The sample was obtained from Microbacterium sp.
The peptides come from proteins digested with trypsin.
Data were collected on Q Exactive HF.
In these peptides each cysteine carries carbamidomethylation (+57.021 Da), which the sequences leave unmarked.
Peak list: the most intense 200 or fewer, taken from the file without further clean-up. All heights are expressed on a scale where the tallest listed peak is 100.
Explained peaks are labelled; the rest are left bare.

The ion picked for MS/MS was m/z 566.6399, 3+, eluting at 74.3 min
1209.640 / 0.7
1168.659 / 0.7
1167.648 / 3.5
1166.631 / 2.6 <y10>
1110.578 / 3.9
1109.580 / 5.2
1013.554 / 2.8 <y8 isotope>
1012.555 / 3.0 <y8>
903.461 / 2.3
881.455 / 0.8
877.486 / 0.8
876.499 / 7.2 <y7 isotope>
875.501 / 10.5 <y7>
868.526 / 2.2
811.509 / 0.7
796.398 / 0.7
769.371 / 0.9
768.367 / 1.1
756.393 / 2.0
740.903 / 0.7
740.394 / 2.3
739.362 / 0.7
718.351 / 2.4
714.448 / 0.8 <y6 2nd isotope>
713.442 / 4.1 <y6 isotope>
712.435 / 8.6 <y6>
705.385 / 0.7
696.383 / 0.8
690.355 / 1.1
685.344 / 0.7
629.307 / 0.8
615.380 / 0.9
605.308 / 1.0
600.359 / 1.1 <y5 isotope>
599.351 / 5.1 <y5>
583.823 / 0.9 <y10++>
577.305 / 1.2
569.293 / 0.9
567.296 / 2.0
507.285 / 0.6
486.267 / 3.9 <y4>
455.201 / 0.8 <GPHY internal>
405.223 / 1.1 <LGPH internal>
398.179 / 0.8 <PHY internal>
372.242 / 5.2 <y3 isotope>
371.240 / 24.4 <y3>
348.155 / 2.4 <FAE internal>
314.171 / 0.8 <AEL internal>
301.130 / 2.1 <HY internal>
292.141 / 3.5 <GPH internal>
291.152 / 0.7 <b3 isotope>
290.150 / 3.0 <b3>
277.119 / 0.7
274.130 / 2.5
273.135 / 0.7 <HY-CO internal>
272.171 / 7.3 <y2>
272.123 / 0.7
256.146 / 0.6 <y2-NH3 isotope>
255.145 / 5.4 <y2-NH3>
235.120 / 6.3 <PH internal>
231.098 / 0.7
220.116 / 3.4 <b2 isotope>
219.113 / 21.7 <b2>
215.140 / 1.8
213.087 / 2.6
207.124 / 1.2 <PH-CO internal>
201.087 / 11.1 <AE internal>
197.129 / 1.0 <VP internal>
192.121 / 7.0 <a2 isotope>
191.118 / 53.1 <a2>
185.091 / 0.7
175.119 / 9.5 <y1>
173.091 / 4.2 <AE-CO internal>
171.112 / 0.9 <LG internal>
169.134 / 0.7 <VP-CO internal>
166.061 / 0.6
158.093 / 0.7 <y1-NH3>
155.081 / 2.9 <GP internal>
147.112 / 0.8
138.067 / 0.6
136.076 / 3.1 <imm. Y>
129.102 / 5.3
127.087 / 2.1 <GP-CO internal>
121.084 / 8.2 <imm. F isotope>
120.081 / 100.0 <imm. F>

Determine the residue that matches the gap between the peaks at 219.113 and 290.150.
The gap comes to 71.037. The residue that fits is alanine (A), residue mass 71.037.

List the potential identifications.
AFAELGPHYLLDVPR
Probability correct: 99%

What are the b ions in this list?
b2 and b3.

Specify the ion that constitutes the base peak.
Assignment for m/z 120.081: imm. F, i.e. the immonium ion of phenylalanine.

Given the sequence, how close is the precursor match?
Theory gives m/z 566.6385; the error is then +2.5 ppm.

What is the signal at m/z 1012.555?
m/z 1012.555: y8, the last 8 residues (HYLLDVPR), charge 1+.